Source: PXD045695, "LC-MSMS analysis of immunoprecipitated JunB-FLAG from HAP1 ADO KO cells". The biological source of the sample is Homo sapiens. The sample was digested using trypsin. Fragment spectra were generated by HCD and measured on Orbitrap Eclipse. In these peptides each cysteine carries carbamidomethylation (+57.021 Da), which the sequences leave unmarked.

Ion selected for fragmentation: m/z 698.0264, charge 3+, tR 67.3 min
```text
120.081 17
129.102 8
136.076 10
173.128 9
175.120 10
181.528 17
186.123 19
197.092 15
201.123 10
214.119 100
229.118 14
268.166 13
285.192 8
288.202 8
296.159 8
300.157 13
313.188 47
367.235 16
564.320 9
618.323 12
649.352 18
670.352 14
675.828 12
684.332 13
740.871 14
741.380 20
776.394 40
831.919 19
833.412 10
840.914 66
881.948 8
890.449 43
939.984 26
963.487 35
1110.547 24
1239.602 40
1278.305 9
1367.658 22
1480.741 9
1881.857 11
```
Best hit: VNVVEALQEFWQMKQSR 99%
Mods: none; Precursor error: +0.1 ppm; Intensity explained: 77%; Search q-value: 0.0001; Stretches of unproven order: V1-N2, W11-Q12, M13-S16
Peak annotations: 175.120 = y1, 649.352 = y5, 963.487 = y7, 1110.547 = y8, 1239.602 = y9, 1367.658 = y10, 684.332 = y10^2, 1480.741 = y11, 740.871 = y11^2, 776.394 = y12^2, 840.914 = y13^2, 890.449 = y14^2, 939.984 = y15^2, 214.119 = b2, 313.188 = b3, 197.092 = b2-NH3, 296.159 = b3-NH3, 186.123 = a2, 285.192 = a3, 201.123 = int. VE-CO, 229.118 = int. VE, 300.157 = int. VEA, 120.081 = imm. F, 741.380 = y11^2 M+1